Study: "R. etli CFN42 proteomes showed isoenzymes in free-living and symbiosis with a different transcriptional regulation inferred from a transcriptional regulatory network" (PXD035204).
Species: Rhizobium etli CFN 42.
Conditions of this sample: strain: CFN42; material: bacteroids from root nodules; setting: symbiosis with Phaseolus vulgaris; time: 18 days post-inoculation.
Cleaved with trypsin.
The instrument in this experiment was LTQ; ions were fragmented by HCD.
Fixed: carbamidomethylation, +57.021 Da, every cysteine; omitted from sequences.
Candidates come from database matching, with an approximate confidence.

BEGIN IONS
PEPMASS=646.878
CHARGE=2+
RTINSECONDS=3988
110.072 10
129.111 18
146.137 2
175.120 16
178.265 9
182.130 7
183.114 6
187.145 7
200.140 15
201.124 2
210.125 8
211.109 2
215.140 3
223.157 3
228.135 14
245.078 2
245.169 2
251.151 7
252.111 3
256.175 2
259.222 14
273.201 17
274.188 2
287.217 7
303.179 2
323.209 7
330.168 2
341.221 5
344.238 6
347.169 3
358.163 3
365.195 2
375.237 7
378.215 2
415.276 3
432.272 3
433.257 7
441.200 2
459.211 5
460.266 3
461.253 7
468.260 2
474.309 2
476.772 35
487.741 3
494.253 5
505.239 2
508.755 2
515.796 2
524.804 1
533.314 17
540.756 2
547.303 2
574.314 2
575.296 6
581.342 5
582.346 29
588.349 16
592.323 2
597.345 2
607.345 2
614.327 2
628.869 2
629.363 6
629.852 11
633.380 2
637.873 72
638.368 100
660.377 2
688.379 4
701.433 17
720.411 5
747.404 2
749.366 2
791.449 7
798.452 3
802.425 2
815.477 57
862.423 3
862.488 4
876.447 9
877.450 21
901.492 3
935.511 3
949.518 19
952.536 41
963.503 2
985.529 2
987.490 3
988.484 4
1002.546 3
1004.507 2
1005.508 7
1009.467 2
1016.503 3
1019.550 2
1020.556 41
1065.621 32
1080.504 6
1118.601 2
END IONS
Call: QVLHNINVTVR (99%)
Modified residues: none
Chemical formula: C56H97N19O16
Calculated mass: 1291.7361 Da
Matched intensity: 60%
Cleavages seen: 9 of 10
Species: Rhizobium etli
Labelled peaks: 110.072 [H immonium] | 175.120 [y1] | 183.114 [int(VT-H2O)] | 200.140 [a2] | 201.124 [int(VT)] | 210.125 [b2-H2O] | 211.109 [b2-NH3] | 223.157 [int(LH-CO)] | 228.135 [b2] | 251.151 [int(LH)] | 252.111 [int(HN)] | 274.188 [y2] | 323.209 [b3-H2O] | 341.221 [b3] | 365.195 [int(LHN)] | 375.237 [y3] | 460.266 [b4-H2O] | 461.253 [b4-NH3] | 468.260 [y8-NH3^2] | 474.309 [y4] | 476.772 [y8^2] | 524.804 [y9-NH3^2] | 533.314 [y9^2] | 574.314 [b5-H2O] | 575.296 [b5-NH3] | 588.349 [y5] | 592.323 [b5] | 637.873 [prec-H2O^2] | 638.368 [prec-NH3^2] | 688.379 [b6-NH3] | 701.433 [y6] | 798.452 [y7-NH3] | 802.425 [b7-NH3] | 815.477 [y7] | 901.492 [b8-NH3] | 935.511 [y8-NH3] | 952.536 [y8] | 1002.546 [b9-NH3] | 1065.621 [y9]